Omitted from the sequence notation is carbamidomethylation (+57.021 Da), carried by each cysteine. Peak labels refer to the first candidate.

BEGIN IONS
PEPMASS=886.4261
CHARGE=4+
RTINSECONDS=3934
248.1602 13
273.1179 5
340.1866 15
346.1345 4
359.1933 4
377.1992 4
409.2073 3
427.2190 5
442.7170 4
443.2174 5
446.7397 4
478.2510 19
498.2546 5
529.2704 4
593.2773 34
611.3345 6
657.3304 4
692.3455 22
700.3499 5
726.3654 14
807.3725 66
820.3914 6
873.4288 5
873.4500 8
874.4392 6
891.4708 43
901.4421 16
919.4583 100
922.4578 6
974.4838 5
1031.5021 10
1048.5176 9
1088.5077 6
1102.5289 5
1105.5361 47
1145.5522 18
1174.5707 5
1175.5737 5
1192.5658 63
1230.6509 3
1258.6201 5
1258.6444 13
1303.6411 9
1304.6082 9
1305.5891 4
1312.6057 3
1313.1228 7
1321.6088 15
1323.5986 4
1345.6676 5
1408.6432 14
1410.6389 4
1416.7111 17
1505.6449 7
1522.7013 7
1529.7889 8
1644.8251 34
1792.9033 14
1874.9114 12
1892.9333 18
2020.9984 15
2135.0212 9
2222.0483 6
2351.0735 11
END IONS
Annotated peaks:
- y2, 248.16
- internal SGQ, 273.12
- internal PEI, 340.19
- y3-H2O, 359.19
- y3, 377.20
- internal PEIS, 427.22
- y4, 478.25
- internal PEISA, 498.25
- b4, 529.27
- y5, 593.28
- internal PEISAL, 611.33
- b5, 657.33
- y6, 692.35
- b12-NH3²⁺, 700.35
- y7, 807.37
- b6, 820.39
- a7, 891.47
- b7-H2O, 901.44
- b7, 919.46
- y9-NH3, 1031.50
- y9, 1048.52
- y10-NH3, 1088.51
- b19-H2O²⁺, 1102.53
- y10, 1105.54
- b9, 1145.55
- y11-H2O, 1174.57
- y11-H2O iso1, 1175.57
- y11, 1192.57
- a10, 1230.65
- b10, 1258.64
- y24²⁺, 1312.61
- y12, 1321.61
- b11, 1345.67
- y13, 1408.64
- b12, 1416.71
- y14-NH3, 1505.64
- y14, 1522.70
- b13, 1529.79
- b14, 1644.83
- b16-H2O, 1874.91
- b16, 1892.93
- b17, 2021.00
- b18, 2135.02
- b19, 2222.05
Possible peptides:
* ERKDQYVPEISALDFTQNSESGQLDVDTETK (confidence 99%)
Mods: none
Elemental formula: C150H236N40O59
Calculated mass: 3541.6696 Da
Mass error: +1.6 ppm
Intensity explained: 85%
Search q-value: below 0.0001
Measured neutral mass: 3541.675 Da
Residues whose order the peaks leave open: E1-D4, P8-E9, F15-T16, Q23-L24, T30-K31

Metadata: Sample species: Sordaria macrospora. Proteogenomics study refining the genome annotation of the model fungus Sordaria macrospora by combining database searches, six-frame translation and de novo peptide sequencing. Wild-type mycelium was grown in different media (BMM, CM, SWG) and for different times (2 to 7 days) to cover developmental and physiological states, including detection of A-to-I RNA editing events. Sample details: strain: R19027 (wild type); genotype: wild type; genome: PRJNA391581; material: mycelium; time: 7 days; medium: BMM liquid medium; method: trypsin digestion, pH 8. The digesting enzyme was trypsin.